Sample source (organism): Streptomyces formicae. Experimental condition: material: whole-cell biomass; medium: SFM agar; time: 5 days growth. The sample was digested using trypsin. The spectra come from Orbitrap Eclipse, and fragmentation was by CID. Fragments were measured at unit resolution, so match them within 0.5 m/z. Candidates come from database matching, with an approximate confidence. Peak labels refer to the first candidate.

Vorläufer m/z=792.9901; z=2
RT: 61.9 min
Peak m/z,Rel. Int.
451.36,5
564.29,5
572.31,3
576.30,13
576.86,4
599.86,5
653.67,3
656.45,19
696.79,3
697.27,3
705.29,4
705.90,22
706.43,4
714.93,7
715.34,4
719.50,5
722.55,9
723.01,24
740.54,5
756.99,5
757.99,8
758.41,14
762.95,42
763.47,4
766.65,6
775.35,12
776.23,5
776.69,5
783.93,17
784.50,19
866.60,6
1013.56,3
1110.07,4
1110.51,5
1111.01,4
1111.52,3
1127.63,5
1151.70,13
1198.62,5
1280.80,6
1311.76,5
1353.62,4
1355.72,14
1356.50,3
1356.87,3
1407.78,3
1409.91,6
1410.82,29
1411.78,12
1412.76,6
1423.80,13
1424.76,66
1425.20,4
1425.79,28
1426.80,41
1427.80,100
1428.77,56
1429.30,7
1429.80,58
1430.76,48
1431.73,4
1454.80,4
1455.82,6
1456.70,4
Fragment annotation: 572.31 = y5; 576.30 = y7++; 656.45 = b6++; 705.90 = b7++; 719.50 = y6; 783.93 = prec-H2O++; 866.60 = b2; 1013.56 = b3; 1110.51 = b4-NH3; 1127.63 = b4; 1151.70 = y7; 1198.62 = b5; 1311.76 = b6; 1410.82 = b7; 1411.78 = b7 isotope
Peptide call: (+304.21)-EK(+304.21)FNALVR
Confidence in the match: 99%
Modified residues: a TMTpro tag on the N-terminus and a TMTpro tag on K2 | Elemental formula: C60[13C]14H123N15[15N]4O18 | Matched intensity: 19% | Backbone bonds with an ion: 7 of 7 | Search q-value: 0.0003 | From protein: Transcription termination factor Rho (rho, A0A291QGB5) | Residues: 361-368 | Taxon: Streptomyces formicae | Residues the ladder does not order: none